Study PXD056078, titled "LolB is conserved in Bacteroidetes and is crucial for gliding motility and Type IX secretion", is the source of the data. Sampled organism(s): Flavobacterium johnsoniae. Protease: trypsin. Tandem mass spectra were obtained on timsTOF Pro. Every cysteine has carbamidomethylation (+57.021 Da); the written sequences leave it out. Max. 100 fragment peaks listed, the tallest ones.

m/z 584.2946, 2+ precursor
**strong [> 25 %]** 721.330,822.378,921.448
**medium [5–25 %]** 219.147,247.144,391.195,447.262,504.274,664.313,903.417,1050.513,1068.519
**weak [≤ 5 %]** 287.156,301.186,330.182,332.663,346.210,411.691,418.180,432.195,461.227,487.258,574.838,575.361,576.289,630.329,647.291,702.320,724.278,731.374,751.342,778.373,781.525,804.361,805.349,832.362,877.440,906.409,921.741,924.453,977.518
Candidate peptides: {"VFVTGCLSER": 0.99}
PTMs: only the fixed ones | Theoretical neutral mass: 1166.5754 Da | Precursor error: -0.6 ppm | Matched intensity: 89% | Backbone bonds with an ion: 7 of 9 | Organism: Flavobacterium johnsoniae
Fragment assignments: a2 (219.147); b2 (247.144); y5++ (332.663); b3 (346.210); y3 (391.195); y7++ (411.691); internal TGCL (432.195); b4 (447.262); y8++ (461.227); y4-NH3 (487.258); b5 (504.274); y5-NH3 (647.291); b6 (664.313); y6 (721.330); y7-H2O (804.361); y7-NH3 (805.349); y7 (822.378); y8 (921.448); y9-H2O (1050.513); y9 (1068.519)